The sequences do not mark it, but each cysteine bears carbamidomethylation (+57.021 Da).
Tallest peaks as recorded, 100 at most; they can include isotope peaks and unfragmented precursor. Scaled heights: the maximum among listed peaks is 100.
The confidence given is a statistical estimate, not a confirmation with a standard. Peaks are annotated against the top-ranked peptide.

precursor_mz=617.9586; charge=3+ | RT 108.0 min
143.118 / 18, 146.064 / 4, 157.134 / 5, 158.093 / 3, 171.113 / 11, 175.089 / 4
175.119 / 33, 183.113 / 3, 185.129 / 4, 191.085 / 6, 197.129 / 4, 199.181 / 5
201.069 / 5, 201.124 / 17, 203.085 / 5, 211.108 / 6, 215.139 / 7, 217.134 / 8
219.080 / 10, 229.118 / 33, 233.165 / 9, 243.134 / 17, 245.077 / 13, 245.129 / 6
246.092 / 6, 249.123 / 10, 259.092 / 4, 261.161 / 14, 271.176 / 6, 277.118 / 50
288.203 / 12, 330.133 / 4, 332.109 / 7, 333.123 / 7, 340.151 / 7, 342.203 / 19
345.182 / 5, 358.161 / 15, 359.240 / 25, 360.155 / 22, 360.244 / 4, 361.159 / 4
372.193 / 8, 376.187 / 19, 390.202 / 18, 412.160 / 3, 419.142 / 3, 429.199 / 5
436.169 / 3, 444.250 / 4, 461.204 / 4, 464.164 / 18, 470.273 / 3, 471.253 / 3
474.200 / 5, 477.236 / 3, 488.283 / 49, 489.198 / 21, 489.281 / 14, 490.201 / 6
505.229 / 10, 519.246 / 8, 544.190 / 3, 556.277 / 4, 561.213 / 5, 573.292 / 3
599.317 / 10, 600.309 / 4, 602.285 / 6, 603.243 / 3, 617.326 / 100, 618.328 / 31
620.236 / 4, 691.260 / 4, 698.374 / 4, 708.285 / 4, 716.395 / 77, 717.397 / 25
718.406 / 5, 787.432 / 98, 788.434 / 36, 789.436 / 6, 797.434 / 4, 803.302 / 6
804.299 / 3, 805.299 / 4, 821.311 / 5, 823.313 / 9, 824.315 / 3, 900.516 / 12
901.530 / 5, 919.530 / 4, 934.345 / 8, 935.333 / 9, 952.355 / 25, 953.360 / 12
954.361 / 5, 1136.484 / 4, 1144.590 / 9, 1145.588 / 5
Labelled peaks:
175.119,y1
288.203,y2
359.240,y3
488.283,y4
716.395,y6
787.432,y7
900.516,y8
1144.590,y10
219.080,b2
464.164,b4
561.213,b5
708.285,b6
823.313,b7
952.355,b8
1136.484,b10
158.093,y1-NH3
271.176,y2-NH3
470.273,y4-H2O
471.253,y4-NH3
599.317,y5-H2O
201.069,b2-H2O
332.109,b3-H2O
544.190,b5-NH3
691.260,b6-NH3
805.299,b7-H2O
934.345,b8-H2O
935.333,b8-NH3
191.085,a2
436.169,a4
143.118,int. AV-CO
157.134,int. IA-CO
171.113,int. AV
185.129,int. IA
201.124,int. VE-CO
211.108,int. VE-H2O
215.139,int. EI-CO
217.134,int. PF-CO
229.118,int. VE
243.134,int. EI
245.077,int. DE
245.129,int. PF
246.092,int. MN
259.092,int. EE
333.123,int. SMN
340.151,int. DEI-H2O
358.161,int. DEI
360.155,int. PFD
429.199,int. DEIA
474.200,int. NPFD
489.198,int. PFDE
505.229,int. FDEI
602.285,int. PFDEI
360.244,y3 isotope
361.159,int. PFD isotope
490.201,int. PFDE isotope
717.397,y6 isotope
718.406,y6 2nd isotope
788.434,y7 isotope
789.436,y7 2nd isotope
824.315,b7 isotope
953.360,b8 isotope
954.361,b8 2nd isotope
1145.588,y10 isotope
Leading candidate: MSMNPFDEIAVEEAIR 0.99
Mods: none
Formula: C79H126N20O27S2
Intensity explained: 67%
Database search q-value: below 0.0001
Measured neutral mass: 1850.854 Da

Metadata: The sample comes from Paracoccus denitrificans PD1222. Conditions of this sample: strain: PD1222; material: cells; time: mid-exponential phase; extract: SDS lysate, tryptic peptides (SP3). Enzymatic digestion was performed using trypsin. The peptides were measured on Q Exactive.